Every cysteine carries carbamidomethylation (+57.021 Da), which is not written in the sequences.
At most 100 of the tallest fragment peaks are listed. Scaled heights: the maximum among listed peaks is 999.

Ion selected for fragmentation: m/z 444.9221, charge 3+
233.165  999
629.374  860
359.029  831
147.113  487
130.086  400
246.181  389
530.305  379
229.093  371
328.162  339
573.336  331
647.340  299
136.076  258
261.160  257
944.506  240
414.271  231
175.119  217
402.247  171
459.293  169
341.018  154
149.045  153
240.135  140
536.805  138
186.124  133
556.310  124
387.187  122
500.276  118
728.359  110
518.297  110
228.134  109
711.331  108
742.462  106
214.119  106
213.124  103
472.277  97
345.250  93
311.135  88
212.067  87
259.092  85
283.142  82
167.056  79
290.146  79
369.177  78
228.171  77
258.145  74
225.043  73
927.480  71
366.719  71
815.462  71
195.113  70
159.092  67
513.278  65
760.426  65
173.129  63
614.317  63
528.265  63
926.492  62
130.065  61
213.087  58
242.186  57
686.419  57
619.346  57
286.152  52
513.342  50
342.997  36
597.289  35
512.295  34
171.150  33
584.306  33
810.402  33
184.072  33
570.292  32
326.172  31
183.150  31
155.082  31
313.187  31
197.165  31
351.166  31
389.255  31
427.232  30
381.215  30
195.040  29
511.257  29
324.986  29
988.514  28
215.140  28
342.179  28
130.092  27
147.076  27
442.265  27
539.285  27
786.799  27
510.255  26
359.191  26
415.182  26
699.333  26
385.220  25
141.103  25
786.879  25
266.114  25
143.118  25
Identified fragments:
| m/z | ion |
|---|---|
| 147.11 | y1 +K |
| 246.18 | y2 +V |
| 345.25 | y3 +V |
| 173.13 | y3^2 |
| 459.29 | y4 +N |
| 573.34 | y5 +N |
| 686.42 | y6 +I |
| 815.46 | y7 +E |
| 944.51 | y8 +E |
| 536.81 | y9^2 +K |
| 261.16 | b2 +FI |
| 389.26 | b3 +K |
| 518.30 | b4 +E |
| 647.34 | b5 +E |
| 760.43 | b6 +I |
| 988.51 | b8 +NN |
| 130.09 | y1-NH3 |
| 228.17 | y2-H2O |
| 442.27 | y4-NH3 |
| 556.31 | y5-NH3 |
| 926.49 | y8-H2O |
| 927.48 | y8-NH3 |
| 186.12 | b3-H2O^2 |
| 233.17 | a2 |
| 619.35 | a5 |
| 313.19 | internal NVV |
| 328.16 | internal NNV |
| 342.18 | internal INN |
| 369.18 | internal KEE-H2O |
| 387.19 | internal KEE |
| 427.23 | internal NNVV |
Candidate peptides:
* FIKEEINNVVK, 99%
Calculated mass: 1331.7449 Da | Precursor error: -0.3 ppm | Cleavages seen: 9 of 10 | From protein: 5-methyltetrahydropteroyltriglutamate--homocysteine S-methyltransferase (KK1_014786, A0A151SX55) | Location: 466-476 | Measured neutral mass: 1331.744 Da | Order not fixed by the main ion series: F1-I2
Apparently also in the isolation window: FLVQVQR, charge 2, m/z 445.27; its peaks: y1 175.12, y3 402.25, y4 530.31, y5 629.37, y6 742.46

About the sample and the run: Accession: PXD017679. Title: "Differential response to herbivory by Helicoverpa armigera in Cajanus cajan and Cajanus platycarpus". Sample origin: Cajanus cajan. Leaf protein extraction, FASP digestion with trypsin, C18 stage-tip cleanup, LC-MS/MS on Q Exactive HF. Sample details: material: leaf. Digestion: trypsin. Instrument of acquisition: Q Exactive HF.